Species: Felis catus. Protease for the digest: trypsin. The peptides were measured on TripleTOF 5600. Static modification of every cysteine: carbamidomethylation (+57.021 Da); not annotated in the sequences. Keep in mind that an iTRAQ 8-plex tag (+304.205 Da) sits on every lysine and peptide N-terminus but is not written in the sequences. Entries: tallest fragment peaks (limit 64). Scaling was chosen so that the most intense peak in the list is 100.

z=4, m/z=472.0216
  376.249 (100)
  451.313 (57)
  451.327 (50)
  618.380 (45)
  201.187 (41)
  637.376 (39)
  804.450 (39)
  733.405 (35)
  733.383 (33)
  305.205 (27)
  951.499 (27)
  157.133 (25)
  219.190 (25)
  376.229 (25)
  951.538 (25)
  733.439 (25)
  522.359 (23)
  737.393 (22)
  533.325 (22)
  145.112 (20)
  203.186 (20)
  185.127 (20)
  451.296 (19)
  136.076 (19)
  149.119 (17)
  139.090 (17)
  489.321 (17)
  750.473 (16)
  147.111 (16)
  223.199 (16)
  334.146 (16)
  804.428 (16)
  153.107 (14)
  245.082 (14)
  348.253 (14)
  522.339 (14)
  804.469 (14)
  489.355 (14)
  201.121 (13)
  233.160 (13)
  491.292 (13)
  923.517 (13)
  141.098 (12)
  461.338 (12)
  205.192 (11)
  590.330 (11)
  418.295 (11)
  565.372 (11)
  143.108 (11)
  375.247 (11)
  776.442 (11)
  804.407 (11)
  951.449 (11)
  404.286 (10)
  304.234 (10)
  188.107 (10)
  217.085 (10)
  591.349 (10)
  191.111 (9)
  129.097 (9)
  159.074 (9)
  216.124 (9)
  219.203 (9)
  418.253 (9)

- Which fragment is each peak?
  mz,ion
376.249,b1
451.313,y1
618.380,b3
637.376,y3
804.450,b5
733.405,b4
951.499,b6
733.439,y4-NH3
522.359,y2
750.473,y4
348.253,a1
804.469,y5-NH3
923.517,a6
461.338,a2
776.442,a5

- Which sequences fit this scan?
  ALEDAFLAIDAK
Reliability: near certain, 99%
Close rivals: none

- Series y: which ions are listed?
  y1, y2, y3 and y4.

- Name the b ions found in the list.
  b1, b3, b4, b5 and b6.

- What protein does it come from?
  protein-serine/threonine phosphatase (PPM1G, A0ABI7X5V2), residues 72 to 83.

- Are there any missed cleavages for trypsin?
  None.